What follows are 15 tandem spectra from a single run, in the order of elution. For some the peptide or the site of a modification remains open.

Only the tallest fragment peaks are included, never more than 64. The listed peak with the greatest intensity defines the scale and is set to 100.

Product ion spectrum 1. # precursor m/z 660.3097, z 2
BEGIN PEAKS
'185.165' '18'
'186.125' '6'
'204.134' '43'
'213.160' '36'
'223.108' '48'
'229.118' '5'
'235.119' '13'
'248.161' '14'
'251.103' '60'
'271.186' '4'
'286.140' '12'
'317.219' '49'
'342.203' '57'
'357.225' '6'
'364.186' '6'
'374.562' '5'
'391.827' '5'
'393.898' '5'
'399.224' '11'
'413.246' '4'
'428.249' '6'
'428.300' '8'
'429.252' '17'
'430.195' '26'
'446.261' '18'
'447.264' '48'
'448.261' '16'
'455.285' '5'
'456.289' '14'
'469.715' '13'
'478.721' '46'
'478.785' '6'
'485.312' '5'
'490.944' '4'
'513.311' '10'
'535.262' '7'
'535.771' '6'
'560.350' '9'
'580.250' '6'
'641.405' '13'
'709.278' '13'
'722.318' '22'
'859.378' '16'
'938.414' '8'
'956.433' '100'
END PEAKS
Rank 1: SYIPHSEEETK (confidence 99%)
Cleavages seen: 5 of 10
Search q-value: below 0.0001
Order not shown by the fragments: S1-Y2, S6-E9, T10-K11
Annotation: 956.433 y8+ | 251.103 b2+ | 223.108 a2+ | 478.721 y8++ | 430.195 y7++ | 722.318 y6+ | 859.378 y7+ | 248.161 y2+ | 709.278 internal PHSEEE | 469.715 y8-H2O++ | 235.119 internal PH | 938.414 y8-H2O+ | 535.262 y9++ | 364.186 b3+

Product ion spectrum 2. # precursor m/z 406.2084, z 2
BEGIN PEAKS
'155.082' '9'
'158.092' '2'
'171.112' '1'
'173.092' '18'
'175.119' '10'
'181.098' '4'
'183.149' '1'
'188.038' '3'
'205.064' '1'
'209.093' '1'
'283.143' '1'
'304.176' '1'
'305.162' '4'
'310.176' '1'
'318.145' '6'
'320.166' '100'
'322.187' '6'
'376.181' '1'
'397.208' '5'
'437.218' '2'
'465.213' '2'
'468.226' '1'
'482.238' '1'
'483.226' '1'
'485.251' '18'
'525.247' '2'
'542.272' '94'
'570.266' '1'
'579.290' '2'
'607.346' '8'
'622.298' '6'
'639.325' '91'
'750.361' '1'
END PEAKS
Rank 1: ATPGYFR (confidence 99%)
Cleavages seen: 5 of 6
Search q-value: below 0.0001
Order not shown by the fragments: A1-T2
Annotation: 320.166 y5++ | 542.272 y4+ | 639.325 y5+ | 173.092 b2+ | 485.251 y3+ | 175.119 y1+ | 155.082 b2-H2O+ | 622.298 y5-NH3+ | 318.145 internal PGY | 322.187 y2+ | 397.208 precursor-H2O++ | 305.162 y2-NH3+ | 158.092 y1-NH3+ | 465.213 internal PGYF | 525.247 y4-NH3+ | 468.226 y3-NH3+ | 304.176 y2-H2O+

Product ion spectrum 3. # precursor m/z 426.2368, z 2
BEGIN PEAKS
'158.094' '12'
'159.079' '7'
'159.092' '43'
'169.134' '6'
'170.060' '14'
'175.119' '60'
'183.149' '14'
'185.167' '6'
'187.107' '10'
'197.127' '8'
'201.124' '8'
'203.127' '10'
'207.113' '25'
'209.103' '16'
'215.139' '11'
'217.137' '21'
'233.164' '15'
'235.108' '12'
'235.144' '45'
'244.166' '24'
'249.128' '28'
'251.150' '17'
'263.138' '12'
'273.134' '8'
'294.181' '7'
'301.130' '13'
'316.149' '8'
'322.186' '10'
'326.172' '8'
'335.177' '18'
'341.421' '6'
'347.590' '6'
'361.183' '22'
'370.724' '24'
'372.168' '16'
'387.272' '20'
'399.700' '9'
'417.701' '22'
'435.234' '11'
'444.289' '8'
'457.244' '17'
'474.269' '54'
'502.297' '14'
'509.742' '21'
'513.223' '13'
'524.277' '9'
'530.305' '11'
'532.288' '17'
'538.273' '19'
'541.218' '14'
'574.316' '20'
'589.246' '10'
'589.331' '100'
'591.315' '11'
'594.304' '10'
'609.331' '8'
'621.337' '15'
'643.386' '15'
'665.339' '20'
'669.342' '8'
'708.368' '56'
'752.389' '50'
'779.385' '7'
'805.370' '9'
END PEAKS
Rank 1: VYSDLVR (confidence 98%)
Cleavages seen: 5 of 6
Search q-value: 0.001
Order not shown by the fragments: L5-V6
Annotation: 589.331 y5+ | 175.119 y1+ | 752.389 y6+ | 235.144 a2+ | 387.272 y3+ | 502.297 y4+ | 158.094 y1-NH3+ | 263.138 b2+ | 316.149 internal SDL
Further peaks fit a co-eluting peptide: AASFLADR (2+, m/z 425.72): 361.183 y3+ | 474.269 y4+ | 621.337 y5+ | 708.368 y6+

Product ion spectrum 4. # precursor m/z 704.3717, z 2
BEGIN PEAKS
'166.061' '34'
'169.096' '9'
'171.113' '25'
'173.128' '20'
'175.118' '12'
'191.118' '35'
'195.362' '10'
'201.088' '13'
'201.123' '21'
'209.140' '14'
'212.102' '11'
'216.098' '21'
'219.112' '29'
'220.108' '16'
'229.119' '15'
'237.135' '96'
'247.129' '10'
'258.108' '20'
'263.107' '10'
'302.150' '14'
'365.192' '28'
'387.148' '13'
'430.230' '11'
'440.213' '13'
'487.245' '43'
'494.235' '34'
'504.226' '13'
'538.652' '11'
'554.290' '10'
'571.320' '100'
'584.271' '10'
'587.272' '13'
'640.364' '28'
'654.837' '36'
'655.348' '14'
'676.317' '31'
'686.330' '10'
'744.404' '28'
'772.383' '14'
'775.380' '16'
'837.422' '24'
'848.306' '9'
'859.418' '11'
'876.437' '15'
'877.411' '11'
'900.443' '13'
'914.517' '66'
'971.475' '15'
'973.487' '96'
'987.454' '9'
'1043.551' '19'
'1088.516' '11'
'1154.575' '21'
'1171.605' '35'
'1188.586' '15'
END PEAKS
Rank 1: VHQEPFVPNNVK (confidence 90%)
Cleavages seen: 5 of 11
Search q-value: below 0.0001
Order not shown by the fragments: P5-V7, P8-K12
Annotation: 571.320 y5+ | 237.135 b2+ | 914.517 y8+ | 654.837 y11++ | 1171.605 y10+ | 494.235 b4+ | 365.192 b3+ | 837.422 b7+ | 1154.575 y10-NH3+ | 1043.551 y9+ | 209.140 a2+ | 554.290 y5-NH3+

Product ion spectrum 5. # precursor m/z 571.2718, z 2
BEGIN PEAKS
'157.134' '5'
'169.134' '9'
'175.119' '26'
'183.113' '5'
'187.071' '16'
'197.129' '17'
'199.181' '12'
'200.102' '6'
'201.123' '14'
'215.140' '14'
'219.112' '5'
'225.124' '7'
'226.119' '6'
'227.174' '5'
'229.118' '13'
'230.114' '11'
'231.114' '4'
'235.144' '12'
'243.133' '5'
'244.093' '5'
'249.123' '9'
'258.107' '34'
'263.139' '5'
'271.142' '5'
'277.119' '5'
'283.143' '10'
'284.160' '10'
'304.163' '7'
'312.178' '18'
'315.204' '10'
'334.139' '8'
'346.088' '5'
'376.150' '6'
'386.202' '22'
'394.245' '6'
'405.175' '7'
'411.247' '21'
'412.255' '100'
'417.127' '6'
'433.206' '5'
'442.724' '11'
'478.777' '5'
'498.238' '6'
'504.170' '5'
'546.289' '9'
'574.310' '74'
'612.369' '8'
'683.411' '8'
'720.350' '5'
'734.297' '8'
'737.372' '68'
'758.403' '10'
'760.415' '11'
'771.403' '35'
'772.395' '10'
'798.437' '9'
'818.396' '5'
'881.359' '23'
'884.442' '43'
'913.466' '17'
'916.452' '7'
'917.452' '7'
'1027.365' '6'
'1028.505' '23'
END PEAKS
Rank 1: AGEFYYVHR (confidence 90%)
Cleavages seen: 6 of 8
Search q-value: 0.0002
Order not shown by the fragments: A1-E3
Annotation: 574.310 y4+ | 737.372 y5+ | 884.442 y6+ | 258.107 b3+ | 175.119 y1+ | 411.247 y3+ | 312.178 y2+ | 442.724 y6++ | 230.114 a3+ | 334.139 internal GEF | 405.175 b4+ | 498.238 y7-H2O++ | 720.350 y5-NH3+

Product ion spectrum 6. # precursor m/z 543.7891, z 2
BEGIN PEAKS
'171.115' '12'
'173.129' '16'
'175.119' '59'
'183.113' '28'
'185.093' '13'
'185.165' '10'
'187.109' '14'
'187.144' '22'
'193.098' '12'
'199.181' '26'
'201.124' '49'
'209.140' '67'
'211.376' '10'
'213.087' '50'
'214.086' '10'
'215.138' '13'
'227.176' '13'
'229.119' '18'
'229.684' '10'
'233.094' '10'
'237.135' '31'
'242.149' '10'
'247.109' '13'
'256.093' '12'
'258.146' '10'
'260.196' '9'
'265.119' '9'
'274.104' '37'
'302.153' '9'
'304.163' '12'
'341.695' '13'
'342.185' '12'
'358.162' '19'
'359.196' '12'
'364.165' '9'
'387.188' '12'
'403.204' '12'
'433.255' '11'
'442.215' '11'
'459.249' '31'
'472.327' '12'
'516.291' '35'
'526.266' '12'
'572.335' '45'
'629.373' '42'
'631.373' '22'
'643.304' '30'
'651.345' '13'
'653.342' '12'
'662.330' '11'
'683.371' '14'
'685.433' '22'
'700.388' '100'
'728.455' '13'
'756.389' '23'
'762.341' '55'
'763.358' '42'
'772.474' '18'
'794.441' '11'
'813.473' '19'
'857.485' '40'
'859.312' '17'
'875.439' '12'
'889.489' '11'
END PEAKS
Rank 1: GDTIQIFHR (confidence 99%)
Cleavages seen: 5 of 8
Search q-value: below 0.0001
Order not shown by the fragments: G1-T3, F7-H8
Annotation: 700.388 y5+ | 175.119 y1+ | 572.335 y4+ | 274.104 b3+ | 459.249 y3+ | 813.473 y6+ | 683.371 y5-NH3+ | 387.188 b4+ | 256.093 b3-H2O+ | 342.185 y5-NH3++ | 359.196 a4+ | 442.215 y3-NH3+

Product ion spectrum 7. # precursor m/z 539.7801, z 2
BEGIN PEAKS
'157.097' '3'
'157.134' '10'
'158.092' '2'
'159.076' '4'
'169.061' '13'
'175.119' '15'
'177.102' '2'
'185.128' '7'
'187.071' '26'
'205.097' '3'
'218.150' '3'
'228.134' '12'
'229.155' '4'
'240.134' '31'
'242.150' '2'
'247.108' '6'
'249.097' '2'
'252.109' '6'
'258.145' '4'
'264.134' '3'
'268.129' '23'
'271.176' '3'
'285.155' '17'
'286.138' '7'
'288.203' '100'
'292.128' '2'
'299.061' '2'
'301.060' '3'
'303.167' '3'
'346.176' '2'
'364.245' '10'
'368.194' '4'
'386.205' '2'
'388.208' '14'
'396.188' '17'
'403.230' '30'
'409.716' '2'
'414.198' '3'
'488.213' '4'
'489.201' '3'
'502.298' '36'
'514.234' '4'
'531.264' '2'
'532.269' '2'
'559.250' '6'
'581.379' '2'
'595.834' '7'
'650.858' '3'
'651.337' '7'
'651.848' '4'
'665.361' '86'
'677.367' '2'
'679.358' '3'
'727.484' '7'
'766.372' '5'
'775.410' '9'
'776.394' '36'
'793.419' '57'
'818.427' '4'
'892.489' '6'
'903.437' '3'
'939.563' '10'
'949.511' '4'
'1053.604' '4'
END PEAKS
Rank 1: EGVQYVDLR (confidence 99%)
Cleavages seen: 8 of 8
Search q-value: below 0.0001
Order not shown by the fragments: none
Annotation: 288.203 y2+ | 665.361 y5+ | 793.419 y6+ | 776.394 y6-NH3+ | 502.298 y4+ | 403.230 y3+ | 187.071 b2+ | 268.129 b3-H2O+ | 285.155 internal GVQ | 396.188 b4-H2O+ | 175.119 y1+ | 388.208 y6-H2O++ | 169.061 b2-H2O+ | 228.134 internal VQ | 775.410 y6-H2O+ | 286.138 b3+ | 559.250 b5-H2O+ | 892.489 y7+ | 949.511 y8+ | 159.076 a2+ | 258.145 a3+ | 414.198 b4+ | 264.134 internal QY-CO | 271.176 y2-NH3+ | 157.097 internal GV | 386.205 y3-NH3+ | 158.092 y1-NH3+ | 292.128 internal QY | 531.264 precursor-NH3++

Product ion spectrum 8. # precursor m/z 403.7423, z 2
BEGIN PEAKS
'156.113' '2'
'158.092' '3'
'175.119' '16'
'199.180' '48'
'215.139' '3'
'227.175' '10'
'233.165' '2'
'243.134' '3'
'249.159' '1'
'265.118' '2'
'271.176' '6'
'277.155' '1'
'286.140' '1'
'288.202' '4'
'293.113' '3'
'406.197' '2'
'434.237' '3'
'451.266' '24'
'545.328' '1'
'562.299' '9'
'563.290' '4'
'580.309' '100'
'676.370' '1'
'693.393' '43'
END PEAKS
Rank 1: ILVYNGK (confidence 75%)
Annotation: 580.309 y5+ | 199.180 a2+ | 693.393 y6+ | 227.175 b2+ | 563.290 y5-NH3+ | 676.370 y6-NH3+

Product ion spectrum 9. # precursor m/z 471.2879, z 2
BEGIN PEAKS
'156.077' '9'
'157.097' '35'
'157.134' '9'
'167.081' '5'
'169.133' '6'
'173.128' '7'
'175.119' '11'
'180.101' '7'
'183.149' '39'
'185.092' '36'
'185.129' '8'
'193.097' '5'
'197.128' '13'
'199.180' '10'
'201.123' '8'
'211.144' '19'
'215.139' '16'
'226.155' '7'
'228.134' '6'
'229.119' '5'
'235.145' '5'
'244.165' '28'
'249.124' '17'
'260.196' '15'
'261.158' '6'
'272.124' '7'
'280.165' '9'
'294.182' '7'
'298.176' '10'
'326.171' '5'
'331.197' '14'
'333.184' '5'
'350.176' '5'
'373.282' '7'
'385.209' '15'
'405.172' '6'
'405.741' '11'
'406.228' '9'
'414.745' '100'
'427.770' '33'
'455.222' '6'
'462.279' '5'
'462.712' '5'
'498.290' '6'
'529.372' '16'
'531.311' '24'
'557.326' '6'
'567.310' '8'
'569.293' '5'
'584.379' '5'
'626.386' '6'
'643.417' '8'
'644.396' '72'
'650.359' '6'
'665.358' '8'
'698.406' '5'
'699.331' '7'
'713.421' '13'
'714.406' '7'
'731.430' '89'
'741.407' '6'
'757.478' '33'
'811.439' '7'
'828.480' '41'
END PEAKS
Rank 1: LPSLSLSPK (confidence 99%)
Cleavages seen: 7 of 8
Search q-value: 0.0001
Order not shown by the fragments: P8-K9
Annotation: 414.745 y8++ | 731.430 y7+ | 644.396 y6+ | 828.480 y8+ | 183.149 a2+ | 185.092 internal PS | 157.097 internal PS-CO | 244.165 y2+ | 531.311 y5+ | 211.144 b2+ | 385.209 internal PSLS | 331.197 y3+ | 713.421 y7-H2O+ | 405.741 y8-H2O++ | 298.176 b3+ | 406.228 y8-NH3++ | 280.165 b3-H2O+ | 201.123 internal SL | 226.155 y2-H2O+ | 173.128 internal SL-CO | 714.406 y7-NH3+ | 498.290 b5+ | 626.386 y6-H2O+ | 462.279 precursor-H2O++ | 167.081 internal PS-H2O | 698.406 b7+

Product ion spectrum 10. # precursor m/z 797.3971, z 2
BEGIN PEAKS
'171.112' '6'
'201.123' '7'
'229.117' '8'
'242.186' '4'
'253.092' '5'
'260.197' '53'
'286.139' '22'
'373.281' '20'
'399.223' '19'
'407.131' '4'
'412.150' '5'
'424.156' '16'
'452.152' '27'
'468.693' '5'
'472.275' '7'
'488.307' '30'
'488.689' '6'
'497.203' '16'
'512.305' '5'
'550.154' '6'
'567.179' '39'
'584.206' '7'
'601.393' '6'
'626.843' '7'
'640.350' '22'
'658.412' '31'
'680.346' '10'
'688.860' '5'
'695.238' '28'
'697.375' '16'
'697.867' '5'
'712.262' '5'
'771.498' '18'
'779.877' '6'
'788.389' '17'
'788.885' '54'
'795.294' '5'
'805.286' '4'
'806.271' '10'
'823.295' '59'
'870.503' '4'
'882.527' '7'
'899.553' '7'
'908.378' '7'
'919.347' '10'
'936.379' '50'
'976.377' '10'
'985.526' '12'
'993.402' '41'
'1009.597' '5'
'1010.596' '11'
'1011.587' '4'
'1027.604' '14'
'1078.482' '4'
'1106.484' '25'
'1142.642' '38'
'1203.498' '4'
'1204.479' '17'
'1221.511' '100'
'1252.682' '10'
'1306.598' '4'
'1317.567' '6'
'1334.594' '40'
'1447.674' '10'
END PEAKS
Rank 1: YMLFFESTSEVLK (confidence 75%)
Annotation: 788.885 precursor-NH3++ | 260.197 y2+ | 1334.594 b11+ | 488.307 y4+ | 1106.484 b9+ | 788.389 precursor-H2O++ | 1447.674 b12+ | 1078.482 a9+ | 242.186 y2-H2O+ | 1306.598 a11+

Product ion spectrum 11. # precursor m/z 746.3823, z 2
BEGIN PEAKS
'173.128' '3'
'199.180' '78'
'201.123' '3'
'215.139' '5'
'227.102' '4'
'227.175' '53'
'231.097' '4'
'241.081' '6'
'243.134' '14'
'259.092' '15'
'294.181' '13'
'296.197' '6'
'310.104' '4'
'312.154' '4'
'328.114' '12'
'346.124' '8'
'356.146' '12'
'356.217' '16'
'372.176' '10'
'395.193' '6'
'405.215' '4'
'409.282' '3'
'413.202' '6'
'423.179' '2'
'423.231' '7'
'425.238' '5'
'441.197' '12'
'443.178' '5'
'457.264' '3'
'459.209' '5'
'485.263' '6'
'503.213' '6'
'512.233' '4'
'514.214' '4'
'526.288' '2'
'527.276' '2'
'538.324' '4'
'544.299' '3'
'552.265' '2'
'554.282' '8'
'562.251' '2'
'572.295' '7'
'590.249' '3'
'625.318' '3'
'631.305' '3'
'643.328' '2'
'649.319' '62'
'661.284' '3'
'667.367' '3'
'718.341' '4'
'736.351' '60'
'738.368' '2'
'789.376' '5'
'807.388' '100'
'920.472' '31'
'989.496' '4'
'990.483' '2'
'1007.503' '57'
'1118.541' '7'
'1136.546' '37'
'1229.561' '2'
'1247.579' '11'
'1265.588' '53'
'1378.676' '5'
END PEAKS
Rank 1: LLEESIASPEEFK (confidence 99%)
Cleavages seen: 10 of 12
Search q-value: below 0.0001
Order not shown by the fragments: F12-K13
Annotation: 807.388 y7+ | 199.180 a2+ | 649.319 y5+ | 736.351 y6+ | 1007.503 y9+ | 1265.588 y11+ | 227.175 b2+ | 1136.546 y10+ | 920.472 y8+ | 356.217 b3+ | 259.092 internal EE | 243.134 internal LE | 294.181 y2+ | 356.146 internal PEE | 328.114 internal EES-H2O | 1247.579 y11-H2O+ | 372.176 internal LEE | 554.282 b5-H2O+ | 346.124 internal EES | 1118.541 y10-H2O+ | 572.295 b5+ | 485.263 b4+ | 241.081 internal EE-H2O | 395.193 y7-H2O++ | 503.213 internal PEEF | 215.139 internal LE-CO | 789.376 y7-H2O+ | 459.209 internal LEES | 1378.676 y12+ | 443.178 internal SPEE | 231.097 internal EE-CO | 718.341 y6-H2O+ | 405.215 y3-H2O+ | 989.496 y9-H2O+ | 227.102 internal PE | 544.299 a5+ | 631.305 y5-H2O+ | 667.367 b6-H2O+ | 457.264 a4+ | 173.128 internal SI-CO | 201.123 internal SI | 552.265 y4+ | 990.483 y9-NH3+

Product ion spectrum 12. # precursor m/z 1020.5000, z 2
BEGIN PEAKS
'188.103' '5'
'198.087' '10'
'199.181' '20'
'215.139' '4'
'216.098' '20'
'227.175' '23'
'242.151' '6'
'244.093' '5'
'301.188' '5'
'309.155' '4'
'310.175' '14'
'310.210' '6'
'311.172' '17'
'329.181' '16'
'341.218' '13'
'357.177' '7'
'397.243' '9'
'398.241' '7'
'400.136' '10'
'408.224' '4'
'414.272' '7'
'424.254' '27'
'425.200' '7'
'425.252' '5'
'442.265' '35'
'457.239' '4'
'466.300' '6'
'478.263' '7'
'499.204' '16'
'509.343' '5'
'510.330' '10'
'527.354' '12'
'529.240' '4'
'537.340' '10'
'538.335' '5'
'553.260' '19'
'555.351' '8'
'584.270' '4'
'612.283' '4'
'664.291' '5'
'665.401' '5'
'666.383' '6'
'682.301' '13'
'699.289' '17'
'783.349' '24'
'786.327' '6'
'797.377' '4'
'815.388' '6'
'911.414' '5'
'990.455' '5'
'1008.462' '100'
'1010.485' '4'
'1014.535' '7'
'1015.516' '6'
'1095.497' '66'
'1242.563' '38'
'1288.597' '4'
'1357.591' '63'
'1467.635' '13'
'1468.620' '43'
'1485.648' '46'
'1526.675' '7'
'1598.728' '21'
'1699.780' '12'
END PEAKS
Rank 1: LLNTLQDFSPQTEQDYK (confidence 99%)
Cleavages seen: 14 of 16
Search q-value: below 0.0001
Order not shown by the fragments: Y16-K17
Annotation: 1008.462 y8+ | 1095.497 y9+ | 1357.591 y11+ | 1485.648 y12+ | 1468.620 y12-NH3+ | 1242.563 y10+ | 442.265 b4+ | 424.254 b4-H2O+ | 783.349 y6+ | 227.175 b2+ | 1598.728 y13+ | 216.098 internal NT | 199.181 a2+ | 553.260 y4+ | 311.172 internal LNT-H2O | 699.289 internal PQTEQD | 329.181 internal LNT | 310.175 y2+ | 1467.635 y12-H2O+ | 341.218 b3+ | 682.301 y5+ | 527.354 a5+ | 1699.780 y14+ | 198.087 internal NT-H2O | 537.340 b5-H2O+ | 555.351 b5+ | 414.272 a4+ | 425.200 y3+ | 1014.535 b9-H2O+ | 357.177 internal LQD | 666.383 b6-NH3+ | 242.151 internal LQ | 1015.516 b9-NH3+ | 188.103 internal NT-CO | 244.093 internal QD | 911.414 y7+ | 664.291 y5-H2O+ | 665.401 b6-H2O+ | 990.455 y8-H2O+ | 584.270 internal PQTEQ | 457.239 internal NTLQ | 215.139 internal TL

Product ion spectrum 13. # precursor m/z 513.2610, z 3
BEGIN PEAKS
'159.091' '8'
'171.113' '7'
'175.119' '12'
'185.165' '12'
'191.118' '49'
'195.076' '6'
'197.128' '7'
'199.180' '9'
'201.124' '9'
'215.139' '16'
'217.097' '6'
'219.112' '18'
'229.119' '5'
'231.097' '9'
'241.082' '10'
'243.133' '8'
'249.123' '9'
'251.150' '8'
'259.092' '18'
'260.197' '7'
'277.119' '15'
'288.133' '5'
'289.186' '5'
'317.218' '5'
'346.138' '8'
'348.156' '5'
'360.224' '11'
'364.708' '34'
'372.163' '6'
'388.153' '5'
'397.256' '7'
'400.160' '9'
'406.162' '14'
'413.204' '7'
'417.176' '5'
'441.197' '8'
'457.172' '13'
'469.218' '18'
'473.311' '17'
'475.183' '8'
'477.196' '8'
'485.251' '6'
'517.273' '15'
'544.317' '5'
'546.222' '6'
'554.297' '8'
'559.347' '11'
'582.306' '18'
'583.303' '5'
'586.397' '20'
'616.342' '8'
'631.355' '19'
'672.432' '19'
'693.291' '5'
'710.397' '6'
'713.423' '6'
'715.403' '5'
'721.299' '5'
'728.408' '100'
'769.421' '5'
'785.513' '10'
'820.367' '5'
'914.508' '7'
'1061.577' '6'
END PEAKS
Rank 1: AFEEFSVPSFHLK (confidence 99%)
Cleavages seen: 8 of 12
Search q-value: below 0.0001
Order not shown by the fragments: A1-F2, S6-V7, S9-F10, L12-K13
Annotation: 728.408 y6+ | 191.118 a2+ | 364.708 y6++ | 631.355 y5+ | 582.306 internal PSFHL | 469.218 internal PSFH | 219.112 b2+ | 406.162 internal FEE | 477.196 b4+ | 914.508 y8+ | 260.197 y2+ | 397.256 y3+ | 372.163 internal SFH | 710.397 y6-H2O+ | 1061.577 y9+ | 485.251 internal SFHL | 348.156 b3+ | 693.291 b6-H2O+

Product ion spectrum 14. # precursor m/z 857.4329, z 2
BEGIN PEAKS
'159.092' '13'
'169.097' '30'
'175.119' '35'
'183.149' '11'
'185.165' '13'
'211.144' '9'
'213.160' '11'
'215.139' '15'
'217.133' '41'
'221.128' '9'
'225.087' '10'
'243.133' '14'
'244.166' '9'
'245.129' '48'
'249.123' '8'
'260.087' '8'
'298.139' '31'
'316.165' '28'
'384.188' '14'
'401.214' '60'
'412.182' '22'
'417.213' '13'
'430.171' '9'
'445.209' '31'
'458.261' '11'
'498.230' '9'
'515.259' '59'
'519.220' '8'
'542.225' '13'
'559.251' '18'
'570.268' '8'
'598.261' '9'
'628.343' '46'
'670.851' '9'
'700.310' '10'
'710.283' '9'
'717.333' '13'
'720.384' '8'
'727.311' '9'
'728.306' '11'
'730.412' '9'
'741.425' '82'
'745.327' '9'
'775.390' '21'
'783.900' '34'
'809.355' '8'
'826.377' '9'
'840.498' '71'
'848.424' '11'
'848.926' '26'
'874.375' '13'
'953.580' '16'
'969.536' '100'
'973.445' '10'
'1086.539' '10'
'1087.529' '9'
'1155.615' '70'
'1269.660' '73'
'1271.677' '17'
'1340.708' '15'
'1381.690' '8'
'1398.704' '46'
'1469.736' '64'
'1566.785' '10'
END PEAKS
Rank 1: FPAENWEVLLNPER (confidence 99%)
Cleavages seen: 12 of 13
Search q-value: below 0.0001
Order not shown by the fragments: P12-E13
Annotation: 969.536 y8+ | 741.425 y6+ | 1269.660 y10+ | 840.498 y7+ | 1155.615 y9+ | 1469.736 y12+ | 401.214 y3+ | 515.259 y4+ | 245.129 b2+ | 1398.704 y11+ | 628.343 y5+ | 217.133 a2+ | 175.119 y1+ | 783.900 y13++ | 298.139 internal PAE | 445.209 b4+ | 169.097 internal PA | 316.165 b3+ | 848.926 precursor-NH3++ | 412.182 internal PAEN | 775.390 y13-NH3++ | 559.251 b5+ | 384.188 y3-NH3+ | 417.213 a4+ | 159.092 imm W | 185.165 internal VL-CO | 542.225 b5-NH3+ | 717.333 a6+ | 874.375 b7+ | 213.160 internal VL | 848.424 precursor-H2O++ | 728.306 b6-NH3+ | 973.445 b8+ | 1566.785 y13+ | 598.261 internal PAENW | 498.230 y4-NH3+ | 430.171 internal ENW | 745.327 b6+

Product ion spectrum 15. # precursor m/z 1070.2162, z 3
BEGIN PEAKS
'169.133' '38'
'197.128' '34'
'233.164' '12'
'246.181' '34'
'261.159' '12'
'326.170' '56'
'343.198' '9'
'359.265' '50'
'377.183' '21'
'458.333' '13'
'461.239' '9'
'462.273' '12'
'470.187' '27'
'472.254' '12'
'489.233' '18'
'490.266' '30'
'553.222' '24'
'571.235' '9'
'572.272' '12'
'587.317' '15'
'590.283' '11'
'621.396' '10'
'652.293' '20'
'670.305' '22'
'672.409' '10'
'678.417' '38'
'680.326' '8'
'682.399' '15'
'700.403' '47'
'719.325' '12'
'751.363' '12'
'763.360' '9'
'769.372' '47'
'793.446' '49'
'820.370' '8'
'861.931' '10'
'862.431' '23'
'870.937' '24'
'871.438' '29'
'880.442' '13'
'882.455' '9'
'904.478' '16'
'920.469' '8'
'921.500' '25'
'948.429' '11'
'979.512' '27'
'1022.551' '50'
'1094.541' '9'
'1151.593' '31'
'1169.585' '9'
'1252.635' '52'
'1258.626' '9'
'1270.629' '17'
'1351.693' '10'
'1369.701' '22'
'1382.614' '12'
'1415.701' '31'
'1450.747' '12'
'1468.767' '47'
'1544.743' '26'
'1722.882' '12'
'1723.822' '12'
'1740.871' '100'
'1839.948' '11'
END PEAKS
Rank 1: IFTGAPIPEGADTVVPVEYTETQDGYVIVK (confidence 99%)
Cleavages seen: 20 of 29
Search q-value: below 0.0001
Order not shown by the fragments: I1-F2, T3-A5, P8-D12, P16-V17, V29-K30
Annotation: 1740.871 y15+ | 326.170 internal PVE | 1252.635 y11+ | 1022.551 y9+ | 359.265 y3+ | 793.446 y7+ | 1468.767 b15+ | 700.403 b7+ | 678.417 y6+ | 169.133 internal VP-CO | 246.181 y2+ | 197.128 internal VP | 1151.593 y10+ | 1415.701 y12+ | 490.266 b5+ | 871.438 y15++ M+1 | 470.187 internal PEGAD | 1544.743 y13+ | 921.500 y8+ | 870.937 y15++ | 862.431 y15-NH3++ | 1369.701 b14+ | 377.183 internal FTGA | 489.233 internal PVEY | 1270.629 b13+ | 904.478 y8-NH3+ | 587.317 b6+ | 458.333 y4+ | 462.273 a5+ | 472.254 b5-H2O+ | 1450.747 b15-H2O+ | 233.164 a2+ | 719.325 internal PVEYTE | 261.159 b2+ | 590.283 internal PVEYT | 1839.948 y16+ | 621.396 y5+ | 672.409 a7+ | 1351.693 b14-H2O+ | 861.931 y15-H2O++ | 571.235 internal PEGADT | 1169.585 b12+ | 920.469 y16++

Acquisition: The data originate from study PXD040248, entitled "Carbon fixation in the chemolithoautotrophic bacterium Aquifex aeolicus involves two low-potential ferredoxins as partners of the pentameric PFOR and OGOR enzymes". Source species: Aquifex aeolicus. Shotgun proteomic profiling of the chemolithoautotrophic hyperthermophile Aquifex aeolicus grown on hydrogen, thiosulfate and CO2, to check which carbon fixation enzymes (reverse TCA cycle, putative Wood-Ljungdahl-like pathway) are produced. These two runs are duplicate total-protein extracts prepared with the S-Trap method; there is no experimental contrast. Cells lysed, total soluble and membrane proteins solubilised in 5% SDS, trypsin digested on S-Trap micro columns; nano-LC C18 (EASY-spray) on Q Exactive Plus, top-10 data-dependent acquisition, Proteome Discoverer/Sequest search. Digestion of the proteins employed trypsin. Fragmentation by HCD.